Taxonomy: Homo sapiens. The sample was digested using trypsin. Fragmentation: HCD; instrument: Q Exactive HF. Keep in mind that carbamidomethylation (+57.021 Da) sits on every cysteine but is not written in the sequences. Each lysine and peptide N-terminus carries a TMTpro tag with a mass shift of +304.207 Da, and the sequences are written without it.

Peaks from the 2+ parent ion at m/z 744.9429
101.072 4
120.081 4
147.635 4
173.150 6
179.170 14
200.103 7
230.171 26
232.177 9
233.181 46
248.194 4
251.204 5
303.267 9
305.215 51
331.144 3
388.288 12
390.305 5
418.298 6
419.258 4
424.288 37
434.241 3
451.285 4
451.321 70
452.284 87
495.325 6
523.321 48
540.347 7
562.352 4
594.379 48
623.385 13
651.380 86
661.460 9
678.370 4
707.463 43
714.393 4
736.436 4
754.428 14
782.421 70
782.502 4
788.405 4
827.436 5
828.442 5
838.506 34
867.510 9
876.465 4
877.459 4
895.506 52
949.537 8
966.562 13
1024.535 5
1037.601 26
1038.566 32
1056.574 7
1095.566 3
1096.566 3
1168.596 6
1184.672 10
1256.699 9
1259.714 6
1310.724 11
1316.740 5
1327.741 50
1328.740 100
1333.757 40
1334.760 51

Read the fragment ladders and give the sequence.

The precursor at m/z 744.9429 with charge 2+ has a neutral mass of 1487.871 Da.

The y series goes from the C-terminus, and its starting value is water plus a proton (19.018):
y1 451.321: +432.303 = K(+304.21)
y2 594.379: +143.058 = E(+14.02)
y3 707.463: +113.084 = L/I
y4 838.506: +131.043 = M
y5 966.562: +128.056 = Q
y6 1037.601: +71.039 = A
Interval from the last y ion to the full peptide (MH+): 451.28 = F with the terminal +304.21

With a proton (1.007) as the starting point, the b ladder from the N-terminus reads:
b1 452.284: +451.277 = F with the terminal +304.21
b2 523.321: +71.037 = A
b3 651.380: +128.059 = Q
b4 782.421: +131.041 = M
b5 895.506: +113.085 = L/I
b6 1038.566: +143.060 = E(+14.02)
What remains between the final b ion and the whole peptide (MH+, less water)? 432.30 = K(+304.21)

Answer: the peptide is FAQMLE(+14.02)K, with calculated mass 1487.867 Da. Caveat: nothing in these steps tells L from I.

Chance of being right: 90%
Ion assignments: 101.07 [imm Q] | 120.08 [imm F] | 200.10 [internal-AQ] | 305.22 [cleaved tag] | 331.14 [internal-AQM] | 424.29 [a1] | 451.32 [y1] | 452.28 [b1] | 495.33 [a2] | 523.32 [b2] | 594.38 [y2] | 623.39 [a3] | 651.38 [b3] | 707.46 [y3] | 736.44 [parent-NH3 2+] | 754.43 [a4] | 782.42 [b4] | 838.51 [y4] | 867.51 [a5] | 895.51 [b5] | 949.54 [y5-NH3] | 966.56 [y5] | 1037.60 [y6] | 1038.57 [b6]